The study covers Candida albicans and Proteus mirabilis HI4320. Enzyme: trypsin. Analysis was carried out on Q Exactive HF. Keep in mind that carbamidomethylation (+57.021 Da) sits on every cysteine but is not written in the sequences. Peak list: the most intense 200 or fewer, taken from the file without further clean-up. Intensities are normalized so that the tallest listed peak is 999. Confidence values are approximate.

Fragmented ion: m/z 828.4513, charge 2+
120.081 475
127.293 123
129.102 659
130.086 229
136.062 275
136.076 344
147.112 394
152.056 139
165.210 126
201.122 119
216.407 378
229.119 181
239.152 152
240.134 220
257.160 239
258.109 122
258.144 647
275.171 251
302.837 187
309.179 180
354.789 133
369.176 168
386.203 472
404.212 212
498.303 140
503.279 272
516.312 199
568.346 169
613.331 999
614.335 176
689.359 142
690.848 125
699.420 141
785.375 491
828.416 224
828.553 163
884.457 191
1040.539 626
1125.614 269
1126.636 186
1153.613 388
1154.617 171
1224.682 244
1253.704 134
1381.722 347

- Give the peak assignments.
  [(129.102, "y1-H2O"), (130.086, "y1-NH3"), (147.112, "y1"), (201.122, "VE-CO internal"), (229.119, "VE internal"), (257.160, "y2-H2O"), (258.109, "EQ internal"), (258.144, "y2-NH3"), (275.171, "y2"), (386.203, "y3-H2O"), (404.212, "y3"), (498.303, "b4"), (503.279, "y4"), (613.331, "b5"), (614.335, "b5 M+1"), (785.375, "b7"), (884.457, "b8"), (1040.539, "b10"), (1153.613, "b11"), (1154.617, "b11 M+1"), (1381.722, "b13")]

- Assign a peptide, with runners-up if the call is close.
  IVREN[Deamidated]GDVVGIVEQK
How sure: confident

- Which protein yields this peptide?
  Bifunctional protein GlmU (glmU, B4F0E9, Proteus mirabilis), residues 142 to 156.

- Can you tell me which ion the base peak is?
  The signal at m/z 613.331 corresponds to b5, namely the first 5 residues (IVREN), charge 1+.

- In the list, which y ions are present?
  y1, y2, y3 and y4.